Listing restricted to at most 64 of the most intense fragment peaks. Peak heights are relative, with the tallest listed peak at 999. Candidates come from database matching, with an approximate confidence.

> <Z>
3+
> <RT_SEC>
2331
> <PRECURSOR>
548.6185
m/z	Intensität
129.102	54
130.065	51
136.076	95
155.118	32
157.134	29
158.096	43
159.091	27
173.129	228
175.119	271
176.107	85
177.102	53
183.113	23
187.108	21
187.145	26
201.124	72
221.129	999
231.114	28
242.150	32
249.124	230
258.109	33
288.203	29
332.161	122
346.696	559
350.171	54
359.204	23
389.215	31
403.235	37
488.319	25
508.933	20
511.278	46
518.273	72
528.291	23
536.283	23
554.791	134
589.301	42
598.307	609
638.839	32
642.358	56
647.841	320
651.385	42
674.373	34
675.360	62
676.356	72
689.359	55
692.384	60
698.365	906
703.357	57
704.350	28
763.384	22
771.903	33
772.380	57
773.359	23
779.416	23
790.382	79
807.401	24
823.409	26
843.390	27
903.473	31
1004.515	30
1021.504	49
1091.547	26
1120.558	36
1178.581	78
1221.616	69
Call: TFTVSSTLDFRVDR - 99%
PTMs: none
Formula: C72H114N20O24
Monoisotopic mass: 1642.8315 Da
Mass error: +1.3 ppm
Backbone bonds with an ion: 9 of 13
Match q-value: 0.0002
Protein: Cell adhesion molecule 2 (CADM2, Q8N3J6)
Species: Homo sapiens
Precursor neutral mass: 1642.834 Da
Annotation:
m/z 173.129: int. TV-CO
m/z 175.119: y(1)
m/z 183.113: int. TV-H2O
m/z 187.108: int. VS
m/z 201.124: int. TV
m/z 221.129: a(2)
m/z 231.114: b(2)-H2O
m/z 249.124: b(2)
m/z 332.161: b(3)-H2O
m/z 346.696: y(5) 2+
m/z 350.171: b(3)
m/z 389.215: y(3)
m/z 511.278: y(8) 2+
m/z 518.273: int. DFRV
m/z 528.291: y(4)-NH3
m/z 554.791: y(9) 2+
m/z 589.301: y(10)-H2O 2+
m/z 598.307: y(10) 2+
m/z 638.839: y(11)-H2O 2+
m/z 647.841: y(11) 2+
m/z 674.373: y(5)-H2O
m/z 675.360: y(5)-NH3
m/z 689.359: y(12)-H2O 2+
m/z 692.384: y(5)
m/z 698.365: y(12) 2+
m/z 763.384: y(13)-NH3 2+
m/z 771.903: y(13) 2+
m/z 790.382: y(6)-NH3
m/z 903.473: y(7)-NH3
m/z 1004.515: y(8)-NH3
m/z 1091.547: y(9)-NH3
m/z 1178.581: y(10)-NH3

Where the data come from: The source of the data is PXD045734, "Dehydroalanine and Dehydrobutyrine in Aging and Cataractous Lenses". Sample origin: Homo sapiens. The protein sample was treated with trypsin for digestion. These are HCD spectra acquired on Q Exactive.